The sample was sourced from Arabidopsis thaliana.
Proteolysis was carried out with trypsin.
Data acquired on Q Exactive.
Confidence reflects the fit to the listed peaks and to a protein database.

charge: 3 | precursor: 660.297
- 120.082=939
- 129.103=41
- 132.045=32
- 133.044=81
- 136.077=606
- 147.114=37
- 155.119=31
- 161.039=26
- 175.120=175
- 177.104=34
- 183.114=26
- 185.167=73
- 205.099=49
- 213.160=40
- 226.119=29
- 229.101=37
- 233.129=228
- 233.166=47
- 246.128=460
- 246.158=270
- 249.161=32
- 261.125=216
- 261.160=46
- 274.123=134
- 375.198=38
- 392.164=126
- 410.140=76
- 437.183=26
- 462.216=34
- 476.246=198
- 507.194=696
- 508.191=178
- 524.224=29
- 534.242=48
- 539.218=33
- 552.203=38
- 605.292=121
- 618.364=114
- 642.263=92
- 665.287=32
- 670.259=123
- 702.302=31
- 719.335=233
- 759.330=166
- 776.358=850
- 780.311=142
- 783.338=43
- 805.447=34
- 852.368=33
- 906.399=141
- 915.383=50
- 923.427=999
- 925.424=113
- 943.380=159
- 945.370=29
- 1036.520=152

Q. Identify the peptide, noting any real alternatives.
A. C[+57.0215]LPYMDYIFGNETEAR (prob. 0.99)

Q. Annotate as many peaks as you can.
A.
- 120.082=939 immonium F
- 129.103=41 ?
- 132.045=32 ?
- 133.044=81 a(1)
- 136.077=606 immonium Y
- 147.114=37 ?
- 155.119=31 ?
- 161.039=26 ?
- 175.120=175 y(1)
- 177.104=34 int(FG-CO)
- 183.114=26 ?
- 185.167=73 ?
- 205.099=49 int(FG)
- 213.160=40 ?
- 226.119=29 ?
- 229.101=37 ?
- 233.129=228 int(PY-CO)
- 233.166=47 int(IF-CO)
- 246.128=460 a(2)
- 246.158=270 y(2)
- 249.161=32 ?
- 261.125=216 int(PY)
- 261.160=46 int(IF)
- 274.123=134 b(2)
- 375.198=38 y(3)
- 392.164=126 int(PYM)
- 410.140=76 int(YMD)
- 437.183=26 ?
- 462.216=34 y(8)(2+)
- 476.246=198 y(4)
- 507.194=696 int(PYMD)
- 508.191=178 ?
- 524.224=29 ?
- 534.242=48 b(4)
- 539.218=33 ?
- 552.203=38 ?
- 605.292=121 y(5)
- 618.364=114 ?
- 642.263=92 ?
- 665.287=32 b(5)
- 670.259=123 int(PYMDY)
- 702.302=31 y(6)-NH3
- 719.335=233 y(6)
- 759.330=166 y(7)-NH3
- 776.358=850 y(7)
- 780.311=142 b(6)
- 783.338=43 int(PYMDYI)
- 805.447=34 ?
- 852.368=33 ?
- 906.399=141 y(8)-NH3
- 915.383=50 a(7)
- 923.427=999 y(8)
- 925.424=113 ?
- 943.380=159 b(7)
- 945.370=29 ?
- 1036.520=152 y(9)

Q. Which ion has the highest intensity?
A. m/z 923.427, ion y(8), the last 8 residues (FGNETEAR), charge 1+.

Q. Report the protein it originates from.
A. Adenosine kinase 1 (ADK1, Q9SF85), residues 212 to 227; it is shared, with other genes numbering 2.

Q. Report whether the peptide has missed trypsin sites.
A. No missed cleavages.

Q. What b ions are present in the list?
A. b2, b4, b5, b6 and b7.